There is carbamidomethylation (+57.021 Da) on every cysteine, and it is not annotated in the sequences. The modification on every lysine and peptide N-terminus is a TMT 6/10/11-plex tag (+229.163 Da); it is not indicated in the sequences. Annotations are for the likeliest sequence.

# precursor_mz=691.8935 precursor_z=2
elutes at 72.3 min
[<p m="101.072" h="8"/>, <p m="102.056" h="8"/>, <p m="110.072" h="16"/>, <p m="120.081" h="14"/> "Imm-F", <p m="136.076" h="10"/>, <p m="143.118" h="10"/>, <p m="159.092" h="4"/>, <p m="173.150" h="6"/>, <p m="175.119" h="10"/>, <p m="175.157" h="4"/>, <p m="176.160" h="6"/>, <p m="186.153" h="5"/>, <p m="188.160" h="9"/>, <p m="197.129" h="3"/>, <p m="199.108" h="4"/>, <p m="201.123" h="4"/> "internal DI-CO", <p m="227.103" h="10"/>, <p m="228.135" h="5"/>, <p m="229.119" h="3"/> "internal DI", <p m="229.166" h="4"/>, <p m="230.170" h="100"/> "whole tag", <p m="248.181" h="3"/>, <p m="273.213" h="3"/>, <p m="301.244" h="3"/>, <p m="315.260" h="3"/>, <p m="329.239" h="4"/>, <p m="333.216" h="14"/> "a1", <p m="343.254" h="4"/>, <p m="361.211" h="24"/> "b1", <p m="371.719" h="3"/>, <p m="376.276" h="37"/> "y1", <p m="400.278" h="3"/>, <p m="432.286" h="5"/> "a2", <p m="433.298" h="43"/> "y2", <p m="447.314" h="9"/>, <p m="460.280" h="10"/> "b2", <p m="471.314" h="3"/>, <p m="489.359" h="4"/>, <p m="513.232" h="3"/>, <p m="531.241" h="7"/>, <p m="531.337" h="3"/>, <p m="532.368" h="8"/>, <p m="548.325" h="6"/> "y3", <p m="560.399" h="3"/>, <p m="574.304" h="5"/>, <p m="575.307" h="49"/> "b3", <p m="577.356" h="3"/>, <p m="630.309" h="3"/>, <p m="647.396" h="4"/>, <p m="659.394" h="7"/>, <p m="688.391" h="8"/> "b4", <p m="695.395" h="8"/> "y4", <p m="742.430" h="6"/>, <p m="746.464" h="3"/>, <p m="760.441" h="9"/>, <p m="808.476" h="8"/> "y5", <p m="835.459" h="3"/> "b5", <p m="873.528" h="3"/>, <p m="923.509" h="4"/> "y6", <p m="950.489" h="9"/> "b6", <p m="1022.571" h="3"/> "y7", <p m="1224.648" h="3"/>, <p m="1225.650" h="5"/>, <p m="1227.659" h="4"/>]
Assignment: MVDIFDGK (confidence 99%)
Modified residues: only the fixed ones; Molecular formula: C57[13C]8H105N11[15N]2O17S; Mass error: +3.1 ppm; Order not shown by the fragments: none

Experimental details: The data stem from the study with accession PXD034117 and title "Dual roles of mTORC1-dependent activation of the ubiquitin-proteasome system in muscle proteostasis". Source species: Mus musculus. The sample: material: skeletal muscle. The protein sample was treated with trypsin for digestion. Acquired on Q Exactive HF.